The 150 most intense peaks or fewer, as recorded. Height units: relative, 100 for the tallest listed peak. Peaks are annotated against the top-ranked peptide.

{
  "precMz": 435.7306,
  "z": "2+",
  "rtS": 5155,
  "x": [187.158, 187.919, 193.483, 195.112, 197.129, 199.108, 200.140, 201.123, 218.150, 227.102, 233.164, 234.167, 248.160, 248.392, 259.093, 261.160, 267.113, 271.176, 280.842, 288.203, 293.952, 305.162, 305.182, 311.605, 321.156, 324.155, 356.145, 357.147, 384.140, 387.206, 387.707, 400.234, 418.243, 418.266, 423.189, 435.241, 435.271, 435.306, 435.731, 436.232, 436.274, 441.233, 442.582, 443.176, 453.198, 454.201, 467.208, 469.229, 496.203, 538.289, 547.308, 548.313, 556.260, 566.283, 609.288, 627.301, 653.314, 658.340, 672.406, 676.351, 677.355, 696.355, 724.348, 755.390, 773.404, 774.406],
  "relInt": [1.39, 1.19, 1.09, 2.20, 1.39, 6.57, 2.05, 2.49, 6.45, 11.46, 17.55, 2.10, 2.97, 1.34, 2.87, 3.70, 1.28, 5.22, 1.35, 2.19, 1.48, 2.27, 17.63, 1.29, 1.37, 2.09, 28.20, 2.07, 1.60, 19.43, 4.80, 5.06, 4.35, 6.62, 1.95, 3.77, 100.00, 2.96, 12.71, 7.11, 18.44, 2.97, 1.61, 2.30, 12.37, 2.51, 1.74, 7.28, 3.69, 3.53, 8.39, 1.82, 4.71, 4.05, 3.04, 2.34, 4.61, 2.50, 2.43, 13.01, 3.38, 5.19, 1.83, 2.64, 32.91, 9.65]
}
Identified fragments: y2 +AK (218.150) | y3 +S (305.182) | y4 +I (418.266) | y5 +E (547.308) | y6 +E (676.351) | y7 +P (773.404) | y7^2 (387.206) | b2 +PP (195.112) | b3 +E (324.155) | b4 +E (453.198) | b5 +I (566.283) | b6 +S (653.314) | b7 +A (724.348) | y2-H2O (200.140) | y2-NH3 (201.123) | y6-H2O (658.340) | y7-H2O (755.390) | a5 (538.289) | a7 (696.355) | precursor^2 (435.731) | internal-PE-CO (199.108) | internal-PE (227.102) | internal-EE (259.093) | internal-PEE (356.145) | internal-PEEI (469.229) | internal-PEEIS (556.260) | internal-PEEISA (627.301) | internal-PEE M+1 (357.147) | y7^2 M+1 (387.707) | precursor^2 M+1 (436.232) | b4 M+1 (454.201) | y5 M+1 (548.313) | y6 M+1 (677.355) | y7 M+1 (774.406)
Ranking:
1) PPEEISAK | almost certain
Modified residues: none
Formula: C38H63N9O14
Precursor mass error: -3.2 ppm
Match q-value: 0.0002
Protein: Phytoene desaturase (CT0807, Q8KE83)
Position in protein: 185-192
Organism: Chlorobaculum tepidum
Observed mass: 869.447 Da

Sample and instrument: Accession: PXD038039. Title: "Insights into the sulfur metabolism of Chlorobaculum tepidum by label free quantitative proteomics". The sample under study is from Chlorobaculum tepidum TLS. The proteins had been digested by trypsin. The data were collected using HCD fragmentation.